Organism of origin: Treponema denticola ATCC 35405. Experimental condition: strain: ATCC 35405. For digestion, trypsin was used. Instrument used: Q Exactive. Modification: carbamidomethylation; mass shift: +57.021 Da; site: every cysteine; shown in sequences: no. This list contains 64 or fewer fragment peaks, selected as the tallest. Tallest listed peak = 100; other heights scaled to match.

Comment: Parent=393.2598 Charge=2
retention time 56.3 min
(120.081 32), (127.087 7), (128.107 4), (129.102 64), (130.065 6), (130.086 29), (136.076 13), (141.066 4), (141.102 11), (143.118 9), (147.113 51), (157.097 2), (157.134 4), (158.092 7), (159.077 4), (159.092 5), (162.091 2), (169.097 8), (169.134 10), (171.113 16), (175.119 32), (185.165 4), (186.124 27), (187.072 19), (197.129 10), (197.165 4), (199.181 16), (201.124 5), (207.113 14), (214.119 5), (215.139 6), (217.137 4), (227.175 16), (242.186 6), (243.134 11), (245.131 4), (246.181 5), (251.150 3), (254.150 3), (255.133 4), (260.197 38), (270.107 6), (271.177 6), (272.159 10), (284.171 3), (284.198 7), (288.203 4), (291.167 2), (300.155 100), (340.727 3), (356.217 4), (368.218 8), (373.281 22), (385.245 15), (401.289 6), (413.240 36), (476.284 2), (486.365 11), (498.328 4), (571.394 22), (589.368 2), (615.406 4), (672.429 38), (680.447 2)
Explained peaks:
129.102  y1-H2O
130.086  y1-NH3
143.118  a2
147.113  y1
159.077  GE-CO internal
171.113  b2
187.072  GE internal
199.181  IL-CO internal
215.139  EI-CO internal
227.175  IL internal
242.186  y2-H2O
243.134  EI internal
260.197  y2
272.159  a3
300.155  b3
356.217  EIL internal
373.281  y3
385.245  a4
413.240  b4
486.365  y4
615.406  y5
672.429  y6
Suggested sequence: IGEILLK - 99%
Modifications: none
Formula: C37H68N8O10
Precursor mass error: -1.0 ppm
Explained intensity: 62%
Backbone bonds with an ion: 6 of 6